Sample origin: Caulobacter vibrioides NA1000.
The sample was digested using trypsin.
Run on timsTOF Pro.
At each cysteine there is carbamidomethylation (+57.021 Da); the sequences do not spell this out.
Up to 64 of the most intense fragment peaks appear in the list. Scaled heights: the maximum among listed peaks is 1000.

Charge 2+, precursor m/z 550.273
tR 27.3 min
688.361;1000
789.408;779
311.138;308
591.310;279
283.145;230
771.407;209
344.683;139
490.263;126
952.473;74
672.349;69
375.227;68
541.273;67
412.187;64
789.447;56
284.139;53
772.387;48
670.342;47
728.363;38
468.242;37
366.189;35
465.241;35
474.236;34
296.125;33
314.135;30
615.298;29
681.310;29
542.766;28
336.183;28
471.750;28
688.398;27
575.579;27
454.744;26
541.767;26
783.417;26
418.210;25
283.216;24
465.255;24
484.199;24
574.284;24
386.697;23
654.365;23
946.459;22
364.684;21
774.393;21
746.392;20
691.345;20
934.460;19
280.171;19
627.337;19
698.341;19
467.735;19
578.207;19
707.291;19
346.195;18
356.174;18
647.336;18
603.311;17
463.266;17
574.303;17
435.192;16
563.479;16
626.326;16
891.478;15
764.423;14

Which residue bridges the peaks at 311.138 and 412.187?
It works out to 101.049, which fits threonine (T) (residue mass 101.048).

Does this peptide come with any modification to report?
Modifications to report: none.

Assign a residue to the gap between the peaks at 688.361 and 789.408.
Gap 101.047: threonine (T), residue mass 101.048.

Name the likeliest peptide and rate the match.
FYTPTDSLR
Confidence: almost certain, 99%
Also possible: nothing close

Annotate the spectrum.
y4 = 490.263, y5 = 591.310, y6 = 688.361, y6^2+ = 344.683, y7 = 789.408, y8 = 952.473, b2 = 311.138, b3 = 412.187, y5-17 = 574.284, y7-17 = 772.387, y7-17^2+ = 386.697, y8-18 = 934.460, y8-18^2+ = 467.735, a2 = 283.145, prec-18^2+ = 541.273, prec-17^2+ = 541.767, int. PTD-18 = 296.125, int. PTD = 314.135

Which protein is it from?
TonB-dependent receptor (CCNA_01859, A0A0H3C8C8), residues 230 to 238.

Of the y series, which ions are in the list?
y4, y5, y6, y7 and y8.

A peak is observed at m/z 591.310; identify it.
That peak, m/z 591.310, is y5: the last 5 residues (TDSLR), charge 1+.

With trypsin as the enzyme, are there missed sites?
No.